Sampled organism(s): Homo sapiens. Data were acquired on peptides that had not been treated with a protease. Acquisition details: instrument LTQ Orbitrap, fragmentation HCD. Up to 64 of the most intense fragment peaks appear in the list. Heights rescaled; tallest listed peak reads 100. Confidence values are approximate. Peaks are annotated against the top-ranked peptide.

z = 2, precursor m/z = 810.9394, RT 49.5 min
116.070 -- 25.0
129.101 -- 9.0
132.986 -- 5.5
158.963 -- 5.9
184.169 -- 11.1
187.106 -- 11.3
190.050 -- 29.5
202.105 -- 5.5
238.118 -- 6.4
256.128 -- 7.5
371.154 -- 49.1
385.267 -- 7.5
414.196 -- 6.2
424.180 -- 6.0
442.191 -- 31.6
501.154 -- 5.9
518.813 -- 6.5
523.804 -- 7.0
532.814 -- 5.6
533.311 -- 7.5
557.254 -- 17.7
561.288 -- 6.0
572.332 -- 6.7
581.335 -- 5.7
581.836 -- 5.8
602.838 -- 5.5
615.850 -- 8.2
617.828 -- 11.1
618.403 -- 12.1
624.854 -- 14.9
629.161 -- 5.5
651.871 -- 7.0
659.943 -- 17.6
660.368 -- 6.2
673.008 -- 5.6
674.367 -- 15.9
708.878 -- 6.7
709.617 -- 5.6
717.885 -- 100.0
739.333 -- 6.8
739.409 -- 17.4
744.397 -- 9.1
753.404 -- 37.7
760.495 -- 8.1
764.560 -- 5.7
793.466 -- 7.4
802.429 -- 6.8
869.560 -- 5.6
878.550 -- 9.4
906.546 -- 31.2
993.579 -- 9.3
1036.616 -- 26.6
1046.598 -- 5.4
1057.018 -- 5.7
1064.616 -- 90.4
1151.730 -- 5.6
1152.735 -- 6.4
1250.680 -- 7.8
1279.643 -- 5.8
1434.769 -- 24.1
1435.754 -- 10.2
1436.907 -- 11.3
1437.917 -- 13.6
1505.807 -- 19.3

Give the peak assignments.
116.070 -> y(1), 187.106 -> y(2), 238.118 -> internal SAP-H2O, 256.128 -> internal SAP, 371.154 -> internal PSAD, 442.191 -> y(5)-H2O, 523.804 -> b(11)-H2O++, 532.814 -> b(11)++, 533.311 -> b(11)++ 13C, 557.254 -> y(6), 572.332 -> b(12)-H2O++, 615.850 -> b(13)-H2O++, 624.854 -> b(13)++, 660.368 -> b(14)++, 708.878 -> b(15)-H2O++, 717.885 -> b(15)++, 744.397 -> b(16)-H2O++, 753.404 -> b(16)++, 793.466 -> b(8), 802.429 -> precursor-NH3++, 878.550 -> a(9), 906.546 -> b(9), 993.579 -> b(10), 1036.616 -> a(11), 1046.598 -> b(11)-H2O, 1064.616 -> b(11), 1434.769 -> b(15), 1435.754 -> b(15) 13C, 1505.807 -> b(16)

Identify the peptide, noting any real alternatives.
(-17.03)-QGGAKRVIISAPSADAP - 0.99

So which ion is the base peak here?
m/z 717.885 is assigned as b(15)++, that is, the first 15 residues (QGGAKRVIISAPSAD), charge 2+.

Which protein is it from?
Glyceraldehyde-3-phosphate dehydrogenase (GAPDH, P04406), residues 113 to 129.

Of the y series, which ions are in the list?
y1, y2 and y6.